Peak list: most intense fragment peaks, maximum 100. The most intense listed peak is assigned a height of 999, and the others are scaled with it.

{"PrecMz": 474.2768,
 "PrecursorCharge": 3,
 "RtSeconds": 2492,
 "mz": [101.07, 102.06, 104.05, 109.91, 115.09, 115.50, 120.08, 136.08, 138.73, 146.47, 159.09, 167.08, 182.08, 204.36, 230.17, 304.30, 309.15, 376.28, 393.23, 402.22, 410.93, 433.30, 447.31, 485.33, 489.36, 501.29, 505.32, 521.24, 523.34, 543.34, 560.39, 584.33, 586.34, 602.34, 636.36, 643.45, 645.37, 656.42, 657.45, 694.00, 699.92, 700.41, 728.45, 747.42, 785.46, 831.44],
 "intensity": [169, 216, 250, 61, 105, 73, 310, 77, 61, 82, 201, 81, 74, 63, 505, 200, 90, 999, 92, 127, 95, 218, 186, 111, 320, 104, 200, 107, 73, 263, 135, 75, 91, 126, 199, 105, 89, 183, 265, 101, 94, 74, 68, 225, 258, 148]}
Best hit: [TMT6plex]-IAELEMEK[TMT6plex], probability 98%
Mass error: +2.6 ppm
Cleavages seen: 5 of 7
Measured neutral mass: 1419.809 Da
Residues whose order the peaks leave open: I1-E3
Peak identities:
376.28  y1
230.17  cleaved tag
543.34  b3
785.46  b5
104.05  imm. M
102.06  imm. E
505.32  y2
636.36  y3
656.42  b4

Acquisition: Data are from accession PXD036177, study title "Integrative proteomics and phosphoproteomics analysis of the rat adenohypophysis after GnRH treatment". Sample source (organism): Rattus norvegicus. The sample: material: adenohypophysis; multiplexed conditions: negative control and GnRH (gonadorelin) treated. Protease for the digest: trypsin. MS/MS on Q Exactive HF, fragmentation by HCD.